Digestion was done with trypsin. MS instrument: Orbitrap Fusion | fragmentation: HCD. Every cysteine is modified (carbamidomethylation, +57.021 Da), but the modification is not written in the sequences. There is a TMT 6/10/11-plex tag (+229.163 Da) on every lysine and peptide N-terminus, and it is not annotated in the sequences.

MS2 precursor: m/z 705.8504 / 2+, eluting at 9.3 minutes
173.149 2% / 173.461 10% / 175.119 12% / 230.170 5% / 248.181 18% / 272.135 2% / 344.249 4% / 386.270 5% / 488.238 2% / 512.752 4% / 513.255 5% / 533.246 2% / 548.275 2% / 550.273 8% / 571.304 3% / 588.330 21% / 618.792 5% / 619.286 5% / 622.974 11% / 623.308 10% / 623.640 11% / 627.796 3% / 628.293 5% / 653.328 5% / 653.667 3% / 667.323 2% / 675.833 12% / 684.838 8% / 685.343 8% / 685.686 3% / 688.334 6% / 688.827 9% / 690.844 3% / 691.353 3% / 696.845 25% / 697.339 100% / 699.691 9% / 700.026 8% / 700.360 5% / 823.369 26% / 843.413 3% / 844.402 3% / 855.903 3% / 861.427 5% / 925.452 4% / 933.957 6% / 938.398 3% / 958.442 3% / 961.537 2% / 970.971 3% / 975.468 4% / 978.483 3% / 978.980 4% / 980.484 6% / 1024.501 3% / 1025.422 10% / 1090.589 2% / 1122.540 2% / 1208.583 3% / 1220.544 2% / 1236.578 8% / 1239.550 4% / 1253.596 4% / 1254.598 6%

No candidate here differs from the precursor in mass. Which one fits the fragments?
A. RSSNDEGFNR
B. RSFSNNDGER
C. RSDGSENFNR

Best fit: C

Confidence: very strong
Assignments:
mz,ion
175.119,y1
230.170,intact tag
272.135,y2-NH3
386.270,b1
488.238,b7^2+
533.246,y4-NH3
550.273,y4
571.304,b3-NH3
588.330,b3
618.792,b9^2+
696.845,parent-H2O^2+
697.339,parent-NH3^2+
823.369,y7
843.413,b6-H2O
844.402,b6-NH3
861.427,b6
938.398,y8
958.442,b7-NH3
975.468,b7
1025.422,y9
1122.540,b8
1208.583,a9
1236.578,b9